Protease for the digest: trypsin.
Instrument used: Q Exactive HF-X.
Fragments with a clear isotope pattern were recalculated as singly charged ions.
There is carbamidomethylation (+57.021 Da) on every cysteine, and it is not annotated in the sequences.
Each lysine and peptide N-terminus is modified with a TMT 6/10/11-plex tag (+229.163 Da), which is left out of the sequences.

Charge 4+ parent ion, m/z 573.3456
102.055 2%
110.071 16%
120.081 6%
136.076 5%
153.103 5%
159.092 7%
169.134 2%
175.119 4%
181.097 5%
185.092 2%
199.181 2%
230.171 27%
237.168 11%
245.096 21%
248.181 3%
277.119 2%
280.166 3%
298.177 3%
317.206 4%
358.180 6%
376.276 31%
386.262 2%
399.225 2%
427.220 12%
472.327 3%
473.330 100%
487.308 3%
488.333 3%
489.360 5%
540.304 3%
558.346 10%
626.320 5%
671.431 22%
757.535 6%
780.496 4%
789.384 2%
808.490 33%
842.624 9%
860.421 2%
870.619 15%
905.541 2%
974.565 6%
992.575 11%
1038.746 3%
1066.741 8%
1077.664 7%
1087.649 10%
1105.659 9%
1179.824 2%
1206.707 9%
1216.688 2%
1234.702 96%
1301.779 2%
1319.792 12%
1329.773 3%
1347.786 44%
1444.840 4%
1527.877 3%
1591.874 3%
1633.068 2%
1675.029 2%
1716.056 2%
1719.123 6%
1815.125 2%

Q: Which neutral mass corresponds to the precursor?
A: 2289.353 Da, found by subtracting 1.00728 from the m/z and multiplying the difference by 4.

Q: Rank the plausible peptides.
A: SVAAIHPSLEIPM(ox)LIPK
Chance of being right: 0.99
Alternatives: -

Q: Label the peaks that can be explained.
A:
* 102.055 = imm. E
* 110.071 = imm. H
* 185.092 = int PS
* 230.171 = intact tag
* 237.168 = y2++
* 245.096 = int PM(ox)
* 280.166 = int PSL-H2O
* 298.177 = int PSL
* 317.206 = b1
* 358.180 = int IPM(ox)
* 376.276 = y1
* 427.220 = int PSLE
* 473.330 = y2
* 487.308 = b3
* 540.304 = int PSLEI
* 558.346 = b4
* 671.431 = b5
* 780.496 = a6
* 808.490 = b6
* 905.541 = b7
* 974.565 = b8-H2O
* 992.575 = b8
* 1077.664 = a9
* 1087.649 = b9-H2O
* 1105.659 = b9
* 1206.707 = a10
* 1216.688 = b10-H2O
* 1234.702 = b10
* 1319.792 = a11
* 1329.773 = b11-H2O
* 1347.786 = b11
* 1444.840 = b12
* 1527.877 = b13-CH4SO
* 1591.874 = b13

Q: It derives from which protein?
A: Phosphoribosyl pyrophosphate synthase-associated protein 2 (PRPSAP2, O60256), residues 233 to 249.

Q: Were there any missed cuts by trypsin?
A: Missed sites: 0.

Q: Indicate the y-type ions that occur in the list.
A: y1 and y2.